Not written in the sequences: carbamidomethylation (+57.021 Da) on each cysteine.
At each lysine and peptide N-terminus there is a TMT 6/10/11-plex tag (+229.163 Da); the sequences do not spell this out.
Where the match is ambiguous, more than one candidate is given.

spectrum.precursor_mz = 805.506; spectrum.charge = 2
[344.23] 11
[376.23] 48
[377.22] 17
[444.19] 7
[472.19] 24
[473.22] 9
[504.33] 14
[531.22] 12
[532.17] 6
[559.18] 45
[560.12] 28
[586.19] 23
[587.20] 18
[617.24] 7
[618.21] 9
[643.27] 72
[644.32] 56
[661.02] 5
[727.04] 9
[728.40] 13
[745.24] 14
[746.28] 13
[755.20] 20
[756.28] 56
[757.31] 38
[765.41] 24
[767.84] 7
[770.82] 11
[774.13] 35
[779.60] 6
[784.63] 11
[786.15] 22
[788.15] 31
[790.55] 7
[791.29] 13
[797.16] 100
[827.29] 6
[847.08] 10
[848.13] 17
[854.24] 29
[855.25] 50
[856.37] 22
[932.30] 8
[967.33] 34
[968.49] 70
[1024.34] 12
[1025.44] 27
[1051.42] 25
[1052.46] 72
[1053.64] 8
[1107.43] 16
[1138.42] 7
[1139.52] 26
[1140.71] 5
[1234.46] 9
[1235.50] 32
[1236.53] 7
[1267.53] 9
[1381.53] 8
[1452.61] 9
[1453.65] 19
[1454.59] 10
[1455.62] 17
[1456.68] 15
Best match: NQSPVVLGPIK
Conf.: firm
Runners-up: none
Modified residues: only the fixed ones
Molecular formula: C68[13C]8H130N16[15N]2O19
Share of listed intensity explained: 43%
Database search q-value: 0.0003
Protein's organism: Mus musculus
Ions assigned: 376.23 (y1), 377.22 (y1 isotope), 444.19 (a2), 472.19 (b2 or y2-NH3), 531.22 (a3), 559.18 (b3), 586.19 (y3), 643.27 (y4), 755.20 (b5), 756.28 (y5), 797.16 (prec-NH3++), 854.24 (b6), 855.25 (y6), 856.37 (y6 isotope), 967.33 (b7), 1024.34 (b8), 1051.42 (y8), 1138.42 (y9), 1234.46 (b10)

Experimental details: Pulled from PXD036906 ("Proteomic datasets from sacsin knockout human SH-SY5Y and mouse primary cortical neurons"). Derived from Mus musculus. Peptides were produced with trypsin as the protease. Spectra were acquired by CID fragmentation. Fragments were measured at unit resolution, so match them within 0.5 m/z.